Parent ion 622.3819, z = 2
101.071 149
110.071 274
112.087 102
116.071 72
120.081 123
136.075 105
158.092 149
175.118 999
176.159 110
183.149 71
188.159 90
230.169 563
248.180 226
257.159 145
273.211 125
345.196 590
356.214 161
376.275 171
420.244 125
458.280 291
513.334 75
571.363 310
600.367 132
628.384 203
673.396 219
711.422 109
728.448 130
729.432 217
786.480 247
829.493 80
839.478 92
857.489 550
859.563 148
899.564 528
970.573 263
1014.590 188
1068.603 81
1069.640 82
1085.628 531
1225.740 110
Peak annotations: 175.118: y1 | 673.396: y6 | 786.480: y7 | 899.564: y8 | 345.196: b1 | 458.280: b2 | 571.363: b3 | 628.384: b4 | 729.432: b5 | 857.489: b6 | 970.573: b7 | 1069.640: b8 | 158.092: y1-NH3 | 257.159: y2-NH3 | 711.422: b5-H2O | 839.478: b6-H2O | 829.493: a6 | 101.071: imm. Q | 112.087: imm. R-NH3 | 230.169: cleaved tag
Ranking:
1) [TMT6plex]-DILGTQLVR, near certain, 99%
Mods: a TMT 6/10/11-plex tag on the N-terminus; Formula: C52[13C]4H99N14[15N]O16; Error: -0.5 ppm; Matched intensity: 66%; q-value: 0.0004; Taxon: Nematostella vectensis; Observed mass: 1242.749 Da; Stretches of unproven order: none

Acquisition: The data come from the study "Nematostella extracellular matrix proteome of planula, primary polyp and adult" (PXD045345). Sample: Nematostella vectensis. Conditions of this sample: material: decellularized mesoglea (extracellular matrix). The digestion used trypsin. Mass spectrometer used: Q Exactive.